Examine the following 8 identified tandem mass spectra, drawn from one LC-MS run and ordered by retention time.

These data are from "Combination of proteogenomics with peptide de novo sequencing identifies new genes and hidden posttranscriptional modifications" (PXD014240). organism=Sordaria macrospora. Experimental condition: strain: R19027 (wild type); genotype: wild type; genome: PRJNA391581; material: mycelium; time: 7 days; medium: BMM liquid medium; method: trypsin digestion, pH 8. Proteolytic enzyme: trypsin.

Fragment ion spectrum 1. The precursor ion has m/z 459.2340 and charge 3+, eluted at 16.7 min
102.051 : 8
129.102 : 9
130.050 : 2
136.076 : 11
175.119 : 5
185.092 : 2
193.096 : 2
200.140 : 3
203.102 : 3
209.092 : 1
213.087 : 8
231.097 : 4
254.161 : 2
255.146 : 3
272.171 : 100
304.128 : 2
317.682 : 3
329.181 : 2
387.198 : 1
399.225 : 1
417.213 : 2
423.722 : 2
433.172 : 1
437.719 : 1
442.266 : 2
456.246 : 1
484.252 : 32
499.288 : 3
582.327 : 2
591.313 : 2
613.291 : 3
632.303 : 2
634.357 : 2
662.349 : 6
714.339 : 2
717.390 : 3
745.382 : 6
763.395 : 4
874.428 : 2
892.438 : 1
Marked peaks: y2 (272.171); y4 (484.252); Imm-Y (136.076); internal-PD (213.087); b7-H2O (745.382); b6 (662.349); y1 (175.119); b7 (763.395); internal-TE (231.097); b2 (200.140); b5 (499.288); y5 (613.291); y2-NH3 (255.146); internal-TE-CO (203.102); internal-PD-CO (185.092); y6 (714.339); a6 (634.357); b4 (442.266); b3 (329.181); b8-H2O (874.428); y2-H2O (254.161); y3 (387.198); b8-H2O 2+ (437.719); b8 (892.438)
ID: AKELGYTEPDPR, 0.99
Modifications: none
Formula: C60H94N16O21
Explained intensity: 83%
Taxon: Sordaria macrospora
Measured neutral mass: 1374.680 Da
Order not fixed by the main ion series: A1-K2

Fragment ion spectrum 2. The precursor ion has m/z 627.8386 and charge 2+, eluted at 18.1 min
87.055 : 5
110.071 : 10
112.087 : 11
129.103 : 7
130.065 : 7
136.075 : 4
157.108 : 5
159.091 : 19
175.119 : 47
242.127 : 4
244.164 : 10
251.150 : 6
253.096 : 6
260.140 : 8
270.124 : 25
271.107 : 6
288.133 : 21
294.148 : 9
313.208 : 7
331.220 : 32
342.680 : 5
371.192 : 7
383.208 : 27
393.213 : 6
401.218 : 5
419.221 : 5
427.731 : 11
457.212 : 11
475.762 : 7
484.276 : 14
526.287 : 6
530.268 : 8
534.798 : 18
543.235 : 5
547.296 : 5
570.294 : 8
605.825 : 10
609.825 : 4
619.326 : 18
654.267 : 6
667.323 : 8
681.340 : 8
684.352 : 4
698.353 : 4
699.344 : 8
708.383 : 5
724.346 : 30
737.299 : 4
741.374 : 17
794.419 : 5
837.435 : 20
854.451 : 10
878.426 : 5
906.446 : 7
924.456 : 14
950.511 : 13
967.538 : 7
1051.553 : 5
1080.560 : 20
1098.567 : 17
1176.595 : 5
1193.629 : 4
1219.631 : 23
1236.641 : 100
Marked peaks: y1 (175.119); y2 (331.220); y6-NH3 (724.346); b3-H2O (383.208); b2-H2O (270.124); b2 (288.133); b9 (1080.560); y7-NH3 (837.435); Imm-W (159.091); parent-NH3 2+ (619.326); y9 2+ (534.798); y6 (741.374); b8 (924.456); y8 2+ (484.276); y8-NH3 (950.511); Imm-R-NH3 (112.087); y7 2+ (427.731); Imm-H (110.071); y7 (854.451); a2 (260.140); y5-NH3 (667.323); y4-NH3 (530.268); y6 2+ (371.192); y8-NH3 2+ (475.762); y8 (967.538); y2-H2O (313.208); b8-H2O (906.446); y9-NH3 2+ (526.287); b6 (708.383); y7-NH3 2+ (419.221); y5 2+ (342.680); b3 (401.218); y1-H2O (157.108); y4 (547.296); y5 (684.352)
ID: WTILGHSERR, 0.99
Modifications: none
Formula: C55H87N19O15
Explained intensity: 61%
Taxon: Sordaria macrospora
Measured neutral mass: 1253.663 Da
Order not fixed by the main ion series: S7-E8

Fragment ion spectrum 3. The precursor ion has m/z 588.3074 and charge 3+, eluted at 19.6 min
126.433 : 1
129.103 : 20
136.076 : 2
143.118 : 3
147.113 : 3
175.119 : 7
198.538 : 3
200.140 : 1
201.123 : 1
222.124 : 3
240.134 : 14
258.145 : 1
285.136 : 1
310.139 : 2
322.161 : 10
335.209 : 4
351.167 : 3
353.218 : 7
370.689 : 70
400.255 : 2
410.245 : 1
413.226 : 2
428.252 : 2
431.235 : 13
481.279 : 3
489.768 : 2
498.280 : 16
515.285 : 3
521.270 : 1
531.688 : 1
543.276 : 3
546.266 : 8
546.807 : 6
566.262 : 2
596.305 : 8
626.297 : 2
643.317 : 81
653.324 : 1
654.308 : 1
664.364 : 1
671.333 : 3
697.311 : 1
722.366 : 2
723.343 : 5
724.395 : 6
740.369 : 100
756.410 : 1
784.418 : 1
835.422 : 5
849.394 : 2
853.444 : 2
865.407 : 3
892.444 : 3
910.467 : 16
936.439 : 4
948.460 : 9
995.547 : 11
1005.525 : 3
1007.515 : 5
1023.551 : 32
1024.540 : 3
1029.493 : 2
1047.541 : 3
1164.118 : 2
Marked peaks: y6 (740.369); y5 (643.317); y6 2+ (370.689); b9 (1023.551); b8 (910.467); b2 (240.134); y3 (431.235); a9 (995.547); y5 2+ (322.161); y4 (546.266); b5 (596.305); b3 (353.218); y1 (175.119); b6 (724.395); y6-NH3 (723.343); b7-H2O (835.422); b3-H2O (335.209); b8-H2O (892.444); b9-H2O (1005.525); b4 (481.279); b2-H2O (222.124); internal-KEGI (428.252); b7 (853.444); internal-PPD (310.139); internal-PPDQQ (566.262); y6-H2O (722.366); y3-H2O (413.226); y5-NH3 (626.297); internal-KE (258.145)
ID: (-17.03)-QKIQDKEGIPPDQQR, 0.99
Modifications: cyclisation to pyroglutamate on the N-terminus
Formula: C75H123N23O26
Explained intensity: 78%
Measured neutral mass: 1761.900 Da
Order not fixed by the main ion series: Q1-K2

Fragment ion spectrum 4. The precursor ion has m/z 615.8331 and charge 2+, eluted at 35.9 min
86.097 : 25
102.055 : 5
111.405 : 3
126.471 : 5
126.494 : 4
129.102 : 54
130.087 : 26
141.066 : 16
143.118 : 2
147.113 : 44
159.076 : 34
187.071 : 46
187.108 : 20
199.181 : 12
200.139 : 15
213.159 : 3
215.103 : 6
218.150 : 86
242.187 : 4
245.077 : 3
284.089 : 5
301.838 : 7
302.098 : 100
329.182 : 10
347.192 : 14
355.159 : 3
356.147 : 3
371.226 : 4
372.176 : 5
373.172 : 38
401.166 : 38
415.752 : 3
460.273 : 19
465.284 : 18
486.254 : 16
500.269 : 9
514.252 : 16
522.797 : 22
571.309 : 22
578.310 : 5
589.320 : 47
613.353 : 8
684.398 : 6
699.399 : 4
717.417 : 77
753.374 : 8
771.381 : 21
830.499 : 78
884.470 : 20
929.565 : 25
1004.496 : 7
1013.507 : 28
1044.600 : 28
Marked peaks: b3 (302.098); y2 (218.150); y7 (830.499); y6 (717.417); y1-H2O (129.102); y5 (589.320); b2 (187.071); y1 (147.113); b4 (401.166); a4 (373.172); a2 (159.076); b9 (1013.507); y9 (1044.600); y1-NH3 (130.087); Imm-L/I (86.097); y8 (929.565); y9 2+ (522.797); y5-H2O (571.309); b7 (771.381); internal-DV-CO (187.108); b8 (884.470); y4 (460.273); y8 2+ (465.284); b5 (514.252); a5 (486.254); y2-H2O (200.139); y3 (347.192); y3-H2O (329.182); internal-KEIE (500.269); b7-H2O (753.374); internal-DV (215.103); internal-EIE (372.176); b3-H2O (284.089); Imm-E (102.055); y10-H2O 2+ (578.310); y6-H2O (699.399); internal-LKE (371.226); internal-LK (242.187); y7 2+ (415.752); internal-VL (213.159); internal-ED (245.077)
ID: GEDVLKEIEAK, 0.99
Modifications: none
Formula: C53H91N13O20
Explained intensity: 93%
Taxon: Sordaria macrospora
Measured neutral mass: 1229.652 Da
Order not fixed by the main ion series: G1-E2

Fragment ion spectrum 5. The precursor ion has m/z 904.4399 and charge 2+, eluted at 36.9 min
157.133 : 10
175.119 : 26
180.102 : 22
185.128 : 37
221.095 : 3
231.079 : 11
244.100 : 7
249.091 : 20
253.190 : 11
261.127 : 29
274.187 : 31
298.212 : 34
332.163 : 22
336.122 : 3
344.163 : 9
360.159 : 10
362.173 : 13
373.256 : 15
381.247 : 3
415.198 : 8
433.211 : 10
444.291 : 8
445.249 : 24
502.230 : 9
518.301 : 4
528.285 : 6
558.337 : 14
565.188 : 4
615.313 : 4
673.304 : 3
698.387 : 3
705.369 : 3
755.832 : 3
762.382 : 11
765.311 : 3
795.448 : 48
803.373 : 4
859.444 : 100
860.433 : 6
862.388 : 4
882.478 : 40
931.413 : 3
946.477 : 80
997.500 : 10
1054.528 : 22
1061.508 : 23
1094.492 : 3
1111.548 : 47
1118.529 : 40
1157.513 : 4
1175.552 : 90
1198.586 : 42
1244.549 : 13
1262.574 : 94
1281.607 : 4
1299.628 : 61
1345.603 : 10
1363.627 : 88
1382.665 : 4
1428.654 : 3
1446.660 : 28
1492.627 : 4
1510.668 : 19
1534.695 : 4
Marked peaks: y8 (859.444); y13 (1262.574); y12 (1175.552); y14 (1363.627); y9 (946.477); y14-CH4SO (1299.628); y8-CH4SO (795.448); y12-CH4SO (1111.548); y13-CH4SO (1198.586); y9-CH4SO (882.478); y11 (1118.529); b2 (185.128); b3 (298.212); y2 (274.187); internal-IM(+15.99) (261.127); y15-CH4SO (1446.660); y1 (175.119); b4 (445.249); y10 (1061.508); internal-AIM(+15.99) (332.163); y11-CH4SO (1054.528); internal-M(+15.99)T (249.091); y15 (1510.668); y3 (373.256); y5 (558.337); y13-H2O (1244.549); internal-IM(+15.99)T (362.173); internal-M(+15.99)T-H2O (231.079); y7 (762.382); internal-AIM(+15.99)T (433.211); a2 (157.133); y14-H2O (1345.603); y10-CH4SO (997.500); internal-IM(+15.99)T-H2O (344.163); y4 (444.291); b5-H2O (528.285); b6-H2O (615.313); b9 (862.388); y15-H2O (1492.627); b16 (1534.695); y16-H2O 2+ (803.373); b4-CH4SO (381.247); internal-M(+15.99)T-CO (221.095); y15 2+ (755.832); y14-H2O 2+ (673.304); internal-M(+15.99)TS (336.122); b10-H2O (931.413); y6 (705.369)
ID: IAIM(+15.99)TSGGDSPGM(+15.99)NAVVR, 0.99
Modifications: oxidation on M4 and oxidation on M13
Formula: C73H126N22O27S2
Explained intensity: 92%
Taxon: Sordaria macrospora
Measured neutral mass: 1806.865 Da
Order not fixed by the main ion series: I1-A2

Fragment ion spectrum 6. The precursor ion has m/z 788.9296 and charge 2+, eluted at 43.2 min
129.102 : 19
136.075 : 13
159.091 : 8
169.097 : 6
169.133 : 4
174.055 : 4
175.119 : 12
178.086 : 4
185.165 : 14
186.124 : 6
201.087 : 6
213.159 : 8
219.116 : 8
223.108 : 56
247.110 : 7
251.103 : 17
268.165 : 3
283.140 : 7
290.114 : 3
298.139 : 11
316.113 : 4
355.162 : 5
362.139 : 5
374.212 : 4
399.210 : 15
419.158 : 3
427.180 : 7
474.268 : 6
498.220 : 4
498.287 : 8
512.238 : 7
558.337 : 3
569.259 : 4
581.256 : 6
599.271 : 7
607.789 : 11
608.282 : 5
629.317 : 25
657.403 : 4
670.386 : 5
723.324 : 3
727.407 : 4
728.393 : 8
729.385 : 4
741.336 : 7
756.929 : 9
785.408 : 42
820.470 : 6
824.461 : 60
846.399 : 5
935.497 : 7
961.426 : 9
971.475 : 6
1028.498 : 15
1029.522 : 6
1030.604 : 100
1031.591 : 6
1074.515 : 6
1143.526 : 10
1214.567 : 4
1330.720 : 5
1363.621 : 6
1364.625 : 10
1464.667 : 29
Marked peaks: y9 (1030.604); Imm-Y (136.075); y1 (175.119); b3-CH4SO (298.139); parent-CH4SO 2+ (756.929); a2 (219.116); b2 (247.110); y7 (820.470); b3 (362.139); b4-CH4SO (355.162); y6 (657.403); y3 (374.212); b4 (419.158); y5 (558.337)
ID: M(+15.99)VDGKPLYVALAQR, 0.99
Modifications: oxidation on M1
Formula: C70H117N19O20S
Explained intensity: 26%
Taxon: Sordaria macrospora
Measured neutral mass: 1575.845 Da
Order not fixed by the main ion series: M1-V2, P6-L7, A10-L11, A12-Q13

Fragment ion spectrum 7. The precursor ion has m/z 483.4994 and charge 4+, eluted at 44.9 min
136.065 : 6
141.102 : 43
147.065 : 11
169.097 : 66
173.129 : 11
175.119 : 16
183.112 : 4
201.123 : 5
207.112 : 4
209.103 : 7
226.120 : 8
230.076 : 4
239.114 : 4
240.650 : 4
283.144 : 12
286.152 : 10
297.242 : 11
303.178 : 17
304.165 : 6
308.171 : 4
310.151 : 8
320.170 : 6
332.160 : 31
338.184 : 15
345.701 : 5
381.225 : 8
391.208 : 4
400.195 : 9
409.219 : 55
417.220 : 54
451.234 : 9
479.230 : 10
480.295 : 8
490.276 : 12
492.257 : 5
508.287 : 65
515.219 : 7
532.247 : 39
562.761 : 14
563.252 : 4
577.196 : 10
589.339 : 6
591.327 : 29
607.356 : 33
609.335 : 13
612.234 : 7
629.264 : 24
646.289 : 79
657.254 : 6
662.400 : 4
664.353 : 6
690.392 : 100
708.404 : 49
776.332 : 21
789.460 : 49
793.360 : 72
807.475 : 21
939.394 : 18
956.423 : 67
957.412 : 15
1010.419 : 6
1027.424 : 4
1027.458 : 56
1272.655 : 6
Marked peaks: b7-H2O (690.392); y5 (646.289); y6 (793.360); y7 (956.423); internal-PA (169.097); b5 (508.287); y8 (1027.458); b4 (409.219); y3 (417.220); b7 (708.404); b8-H2O (789.460); internal-PA-CO (141.102); y4 (532.247); b6 (607.356); internal-PAY (332.160); y5-NH3 (629.264); b8 (807.475); y6-NH3 (776.332); y7-NH3 (939.394); y2 (303.178); y1 (175.119); b3 (338.184); y9 2+ (562.761); b5-H2O (490.276); a2 (173.129); y2-NH3 (286.152); internal-PAYF (479.230); y3-NH3 (400.195); a4 (381.225); a5 (480.295); internal-THA (310.151); internal-HA (209.103); y4-NH3 (515.219); b3-H2O (320.170); b2 (201.123); b7-H2O 2+ (345.701); internal-HAV (308.171); internal-TH (239.114); b2-H2O (183.112); b4-H2O (391.208); internal-ND (230.076)
ID: VTHAVVTVPAYFNDNQR, 0.99
Modifications: none
Formula: C86H131N25O26
Explained intensity: 85%
Taxon: Sordaria macrospora
Measured neutral mass: 1929.968 Da
Order not fixed by the main ion series: V1-T2

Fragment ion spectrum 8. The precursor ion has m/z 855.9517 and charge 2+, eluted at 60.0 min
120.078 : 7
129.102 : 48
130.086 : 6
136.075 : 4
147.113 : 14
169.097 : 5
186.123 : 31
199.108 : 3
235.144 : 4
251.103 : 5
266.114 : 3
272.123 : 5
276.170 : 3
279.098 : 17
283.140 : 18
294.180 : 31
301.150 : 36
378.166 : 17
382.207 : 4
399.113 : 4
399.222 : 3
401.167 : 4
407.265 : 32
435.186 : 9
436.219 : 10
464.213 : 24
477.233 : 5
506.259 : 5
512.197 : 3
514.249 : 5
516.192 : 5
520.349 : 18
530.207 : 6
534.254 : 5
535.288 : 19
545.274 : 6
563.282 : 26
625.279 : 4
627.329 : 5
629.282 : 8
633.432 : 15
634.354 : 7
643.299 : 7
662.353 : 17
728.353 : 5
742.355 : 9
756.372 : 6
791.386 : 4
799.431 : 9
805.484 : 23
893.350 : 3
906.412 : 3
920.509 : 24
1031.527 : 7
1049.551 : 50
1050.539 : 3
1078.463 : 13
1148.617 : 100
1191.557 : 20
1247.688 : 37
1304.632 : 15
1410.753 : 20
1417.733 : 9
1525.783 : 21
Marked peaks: y10 (1148.617); y9 (1049.551); y1-H2O (129.102); y11 (1247.688); b3 (301.150); y3 (407.265); b2 (186.123); y2 (294.180); b5 (563.282); y8 (920.509); b4 (464.213); y7 (805.484); y13 (1525.783); y12 (1410.753); b11 (1191.557); a5 (535.288); y4 (520.349); b3-H2O (283.140); internal-DY (279.098); internal-DYV (378.166); b6 (662.353); y5 (633.432); b12 (1304.632); y1 (147.113); b10 (1078.463); a4 (436.219); b13 (1417.733); Imm-F (120.078); a6 (634.354); b5-H2O (545.274); y1-NH3 (130.086); internal-DY-CO (251.103); b2-NH3 (169.097); internal-DYVV (477.233); internal-KDYV (506.259); Imm-Y (136.075); b7 (791.386); internal-VEDG (401.167); b8 (906.412); y2-H2O (276.170); internal-GDII (399.222)
ID: GKDYVVEDGDIILFK, 0.99
Modifications: none
Formula: C79H123N17O25
Explained intensity: 87%
Taxon: Sordaria macrospora
Measured neutral mass: 1709.889 Da
Order not fixed by the main ion series: G1-K2, G9-D10